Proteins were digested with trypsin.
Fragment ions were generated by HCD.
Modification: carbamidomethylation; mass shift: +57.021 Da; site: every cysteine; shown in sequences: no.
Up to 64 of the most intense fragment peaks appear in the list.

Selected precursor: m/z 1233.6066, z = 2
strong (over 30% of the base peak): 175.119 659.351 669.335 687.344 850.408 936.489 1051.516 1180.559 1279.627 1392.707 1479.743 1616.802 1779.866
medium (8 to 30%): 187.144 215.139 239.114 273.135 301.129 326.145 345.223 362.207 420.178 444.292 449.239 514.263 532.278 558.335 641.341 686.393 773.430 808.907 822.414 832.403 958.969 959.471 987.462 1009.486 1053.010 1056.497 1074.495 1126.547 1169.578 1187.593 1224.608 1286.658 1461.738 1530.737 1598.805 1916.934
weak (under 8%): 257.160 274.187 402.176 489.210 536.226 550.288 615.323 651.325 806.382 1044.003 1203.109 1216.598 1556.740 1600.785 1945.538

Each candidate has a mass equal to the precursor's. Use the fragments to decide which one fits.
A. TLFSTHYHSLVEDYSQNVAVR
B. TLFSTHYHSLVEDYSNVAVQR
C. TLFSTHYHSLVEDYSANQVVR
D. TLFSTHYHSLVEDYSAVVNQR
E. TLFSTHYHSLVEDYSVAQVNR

The answer is A.

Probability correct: 0.99
Marked peaks: 175.119 y1, 187.144 a2, 215.139 b2, 239.114 int TH, 257.160 y2-NH3, 273.135 int HY-CO, 274.187 y2, 301.129 int HY, 326.145 int STH, 345.223 y3, 362.207 b3, 402.176 int THY, 444.292 y4, 449.239 b4, 489.210 int STHY, 532.278 b5-H2O, 550.288 b5, 558.335 y5, 659.351 a6, 669.335 b6-H2O, 686.393 y6, 687.344 b6, 773.430 y7, 808.907 y14 2+, 822.414 a7, 832.403 b7-H2O, 850.408 b7, 936.489 y8, 958.969 y16 2+, 959.471 a8, 987.462 b8, 1009.486 y17 2+, 1044.003 y18-H2O 2+, 1051.516 y9, 1053.010 y18 2+, 1056.497 b9-H2O, 1074.495 b9, 1126.547 y19 2+, 1169.578 b10-H2O, 1180.559 y10, 1187.593 b10, 1224.608 precursor-H2O 2+, 1279.627 y11, 1286.658 b11, 1392.707 y12, 1461.738 y13-H2O, 1479.743 y13, 1530.737 b13, 1598.805 y14-H2O, 1616.802 y14, 1779.866 y15, 1916.934 y16